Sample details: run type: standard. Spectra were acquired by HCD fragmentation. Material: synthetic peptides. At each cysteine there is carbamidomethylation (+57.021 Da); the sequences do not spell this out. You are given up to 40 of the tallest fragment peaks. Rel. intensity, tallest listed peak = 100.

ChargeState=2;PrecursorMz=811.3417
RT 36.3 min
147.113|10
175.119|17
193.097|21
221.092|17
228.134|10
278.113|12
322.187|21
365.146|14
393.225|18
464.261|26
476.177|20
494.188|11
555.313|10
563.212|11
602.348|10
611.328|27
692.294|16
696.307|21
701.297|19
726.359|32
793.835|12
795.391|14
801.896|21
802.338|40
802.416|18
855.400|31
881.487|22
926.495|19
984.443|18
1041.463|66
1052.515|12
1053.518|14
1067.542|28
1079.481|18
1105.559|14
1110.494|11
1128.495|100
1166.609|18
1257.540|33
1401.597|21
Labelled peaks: 175.119 [y1], 322.187 [y2], 393.225 [y3], 464.261 [y4], 611.328 [y5], 726.359 [y6], 855.400 [y7], 984.443 [y8], 1041.463 [y9], 1128.495 [y10], 1257.540 [y11], 1401.597 [y13], 701.297 [y13^2+], 221.092 [b2], 278.113 [b3], 365.146 [b4], 494.188 [b5], 1110.494 [y10-18], 692.294 [y13-18^2+], 476.177 [b5-18], 563.212 [b6-18], 193.097 [a2], 802.338 [parent-18^2+]
Candidate: GYGSESGEEDFAAFR
Probability: 99%
Could also be: n/a
Molecular formula: C70H96N18O27; Neutral mass: 1620.669 Da; Residues whose order the peaks leave open: G1-Y2